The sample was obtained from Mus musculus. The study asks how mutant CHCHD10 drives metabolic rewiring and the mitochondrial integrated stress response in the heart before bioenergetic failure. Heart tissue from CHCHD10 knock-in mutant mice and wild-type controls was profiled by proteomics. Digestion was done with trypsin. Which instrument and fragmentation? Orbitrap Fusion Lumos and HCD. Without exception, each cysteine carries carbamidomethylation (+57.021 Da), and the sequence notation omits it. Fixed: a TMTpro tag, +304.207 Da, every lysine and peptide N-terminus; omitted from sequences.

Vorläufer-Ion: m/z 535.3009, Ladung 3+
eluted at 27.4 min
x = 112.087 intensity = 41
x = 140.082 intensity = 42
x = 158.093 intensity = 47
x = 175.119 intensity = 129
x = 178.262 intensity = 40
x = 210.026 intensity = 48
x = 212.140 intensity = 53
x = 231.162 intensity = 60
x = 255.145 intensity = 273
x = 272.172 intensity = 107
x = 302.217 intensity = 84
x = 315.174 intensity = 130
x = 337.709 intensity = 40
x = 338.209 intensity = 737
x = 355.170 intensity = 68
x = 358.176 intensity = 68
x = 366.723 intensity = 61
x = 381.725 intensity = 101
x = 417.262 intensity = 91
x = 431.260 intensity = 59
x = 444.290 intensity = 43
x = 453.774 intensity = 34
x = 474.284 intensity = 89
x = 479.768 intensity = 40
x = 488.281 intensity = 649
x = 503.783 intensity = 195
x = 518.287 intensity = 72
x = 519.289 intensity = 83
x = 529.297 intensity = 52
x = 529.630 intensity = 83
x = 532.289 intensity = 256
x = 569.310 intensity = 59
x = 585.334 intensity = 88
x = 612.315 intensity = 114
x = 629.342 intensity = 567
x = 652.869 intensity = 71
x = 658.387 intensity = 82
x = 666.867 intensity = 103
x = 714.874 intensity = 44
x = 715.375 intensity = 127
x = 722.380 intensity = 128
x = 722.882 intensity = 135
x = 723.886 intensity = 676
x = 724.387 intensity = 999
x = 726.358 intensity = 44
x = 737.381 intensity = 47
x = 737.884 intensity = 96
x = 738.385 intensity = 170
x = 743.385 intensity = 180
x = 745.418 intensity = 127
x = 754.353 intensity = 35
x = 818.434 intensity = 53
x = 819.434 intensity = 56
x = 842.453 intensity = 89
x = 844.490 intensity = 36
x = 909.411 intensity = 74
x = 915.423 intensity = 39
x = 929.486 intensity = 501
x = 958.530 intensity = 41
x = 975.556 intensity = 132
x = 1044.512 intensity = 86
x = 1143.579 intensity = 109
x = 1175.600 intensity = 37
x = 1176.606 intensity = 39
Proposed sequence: RVDSVNPPYPR, probability 0.99
Mods: only the fixed ones
Precursor mass error: +0.4 ppm
Matched intensity: 57%
Bond coverage: 10 of 10
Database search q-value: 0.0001
Protein: Vitronectin (Vtn, P29788)
Measured neutral mass: 1602.881 Da
Order not shown by the fragments: none
Explained peaks: 338.209 -> b(3)++, 488.281 -> b(6)++, 629.342 -> y(5)+, 929.486 -> y(8)+, 255.145 -> y(2)-NH3+, 532.289 -> y(4)+, 743.385 -> y(6)+, 975.556 -> b(6)+, 315.174 -> y(5)++, 175.119 -> y(1)+, 745.418 -> b(4)-NH3+, 612.315 -> y(5)-NH3+, 1143.579 -> y(10)+, 272.172 -> y(2)+, 666.867 -> b(9)++, 381.725 -> b(4)++, 842.453 -> y(7)+, 585.334 -> b(8)++, 1044.512 -> y(9)+, 529.630 -> precursor-NH3+++, 658.387 -> b(3)-NH3+, 358.176 -> internal PPY, 231.162 -> b(1)++, 431.260 -> b(5)++, 529.297 -> precursor-H2O+++, 158.093 -> y(1)-NH3+, 726.358 -> y(6)-NH3+, 112.087 -> Imm-R-NH3, 958.530 -> b(6)-NH3+, 479.768 -> b(6)-NH3++, 844.490 -> b(5)-NH3+